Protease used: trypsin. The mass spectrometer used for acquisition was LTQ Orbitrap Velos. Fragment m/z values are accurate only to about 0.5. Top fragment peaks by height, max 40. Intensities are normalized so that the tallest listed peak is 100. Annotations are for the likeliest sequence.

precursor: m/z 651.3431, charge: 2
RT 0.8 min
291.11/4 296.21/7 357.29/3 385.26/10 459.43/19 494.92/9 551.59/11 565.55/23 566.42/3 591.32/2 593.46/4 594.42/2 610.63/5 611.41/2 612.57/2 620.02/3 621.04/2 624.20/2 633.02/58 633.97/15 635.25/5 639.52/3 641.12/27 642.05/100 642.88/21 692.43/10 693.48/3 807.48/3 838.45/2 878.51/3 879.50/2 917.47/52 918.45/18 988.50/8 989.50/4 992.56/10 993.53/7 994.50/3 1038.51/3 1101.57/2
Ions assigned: [(635.25, "y5"), (692.43, "y6"), (917.47, "y8"), (459.43, "y8++"), (988.50, "y9"), (494.92, "y9++"), (1101.57, "y10"), (551.59, "y10++"), (385.26, "b4"), (296.21, "b3-H2O"), (357.29, "a4"), (642.05, "prec-H2O++"), (693.48, "y6 13C"), (918.45, "y8 13C"), (989.50, "y9 13C")]
Best candidate: VTIAPQGPEFSR
Reliability: 90%
Modified residues: none; Elemental formula: C58H92N16O18; Calculated monoisotopic mass: 1300.6776 Da; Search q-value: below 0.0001; Neutral mass: 1300.672 Da; Residues whose order the peaks leave open: V1-T2, P5-Q6, P8-R12